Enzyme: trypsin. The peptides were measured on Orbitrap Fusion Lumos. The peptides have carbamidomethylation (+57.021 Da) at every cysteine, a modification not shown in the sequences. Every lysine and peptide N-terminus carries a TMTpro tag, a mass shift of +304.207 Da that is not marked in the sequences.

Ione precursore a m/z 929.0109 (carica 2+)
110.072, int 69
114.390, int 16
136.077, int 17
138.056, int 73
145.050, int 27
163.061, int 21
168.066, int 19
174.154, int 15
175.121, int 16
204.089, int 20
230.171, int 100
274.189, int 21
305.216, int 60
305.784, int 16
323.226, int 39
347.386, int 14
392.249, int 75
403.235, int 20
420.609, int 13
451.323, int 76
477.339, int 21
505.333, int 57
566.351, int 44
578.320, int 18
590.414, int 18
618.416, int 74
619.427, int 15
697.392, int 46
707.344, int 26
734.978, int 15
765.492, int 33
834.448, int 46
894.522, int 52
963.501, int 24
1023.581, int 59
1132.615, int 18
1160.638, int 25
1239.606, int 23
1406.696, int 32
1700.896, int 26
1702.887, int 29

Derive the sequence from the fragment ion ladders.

Precursor record: m/z 929.0109 | charge 2+ | neutral mass 1856.007 Da.

With water plus a proton (19.018) as the starting point, the y ladder from the C-terminus reads:
y1 451.323: +432.305 = K(+304.21)
y2 566.351: +115.028 = D
y3 697.392: +131.041 = M
y4 834.448: +137.056 = H
y5 963.501: +129.053 = E
y7 1239.606: +276.105 = a gap, perhaps E + F
Last y -> MH+ (whole peptide): 617.41 = an unassigned stretch

The b ladder begins at 1.007 (a proton) and is read from the N-terminus:
b1 392.249: +391.242 = S with the terminal +304.21
b2 505.333: +113.084 = L/I
b3 618.416: +113.083 = L/I
b4 765.492: +147.076 = F
b5 894.522: +129.030 = E
b6 1023.581: +129.059 = E
b7 1160.638: +137.057 = H
b9 1406.696: +246.058 = a gap, perhaps D + M
End of the b ladder to MH+ - H2O: 432.31 = K(+304.21)

Peptide matched to the spectrum: SIIFEEHMDK, computed mass 1856.000 Da. The mass differences alone cannot distinguish L from I.

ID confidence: 99%
Ion assignments:
y1+: 451.323
y2+: 566.351
y3+: 697.392
y4+: 834.448
y5+: 963.501
y7+: 1239.606
b1+: 392.249
b2+: 505.333
b3+: 618.416
b4+: 765.492
b5+: 894.522
b6+: 1023.581
b7+: 1160.638
b9+: 1406.696
a2+: 477.339
a3+: 590.414
imm H: 110.072
cleaved tag: 305.216